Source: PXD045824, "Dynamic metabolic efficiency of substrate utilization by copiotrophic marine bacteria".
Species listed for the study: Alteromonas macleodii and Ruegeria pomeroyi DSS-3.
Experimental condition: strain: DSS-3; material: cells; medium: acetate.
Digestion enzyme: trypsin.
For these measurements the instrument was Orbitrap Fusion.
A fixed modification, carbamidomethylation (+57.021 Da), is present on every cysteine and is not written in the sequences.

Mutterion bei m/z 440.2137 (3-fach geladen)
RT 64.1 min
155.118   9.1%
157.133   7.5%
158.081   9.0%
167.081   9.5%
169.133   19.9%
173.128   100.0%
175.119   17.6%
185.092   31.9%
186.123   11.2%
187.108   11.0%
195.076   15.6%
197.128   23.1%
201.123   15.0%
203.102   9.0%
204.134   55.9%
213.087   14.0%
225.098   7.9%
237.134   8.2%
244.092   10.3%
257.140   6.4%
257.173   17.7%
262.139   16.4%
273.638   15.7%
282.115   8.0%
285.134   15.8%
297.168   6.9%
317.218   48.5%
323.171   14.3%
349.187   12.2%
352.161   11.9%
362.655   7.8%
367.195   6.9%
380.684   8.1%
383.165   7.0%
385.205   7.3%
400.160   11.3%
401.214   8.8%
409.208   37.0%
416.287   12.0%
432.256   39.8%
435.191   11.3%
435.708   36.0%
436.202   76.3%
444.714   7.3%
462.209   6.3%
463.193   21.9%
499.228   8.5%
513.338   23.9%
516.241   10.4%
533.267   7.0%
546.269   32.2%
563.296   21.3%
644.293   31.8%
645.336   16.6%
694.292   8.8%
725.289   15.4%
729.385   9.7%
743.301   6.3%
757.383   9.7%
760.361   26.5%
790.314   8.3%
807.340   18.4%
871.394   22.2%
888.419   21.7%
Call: ETSIQDVHFDK [firm, 99%]
Formula: C57H87N15O21
Error: -0.6 ppm
Bonds covered: 6 of 10
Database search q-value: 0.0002
Source protein: Transporter, Tim44 family (SPO3886, Q5LLN6)
Neutral mass: 1317.619 Da
Marked peaks:
* 203.102 = a2
* 213.087 = b2-H2O
* 262.139 = y2
* 273.638 = y4^2
* 323.171 = y5^2
* 352.161 = int. DVH
* 380.684 = y6^2
* 400.160 = int. HFD
* 409.208 = y3
* 435.708 = y7-H2O^2
* 436.202 = y7-NH3^2
* 444.714 = y7^2
* 499.228 = int. DVHF
* 546.269 = y4
* 645.336 = y5
* 760.361 = y6
* 871.394 = y7-NH3
* 888.419 = y7
Another precursor seems to contribute: TREEQLMGLSR [z=3] - y1 175.119, y4 432.256, b4 516.241, y5 563.296, b6 757.383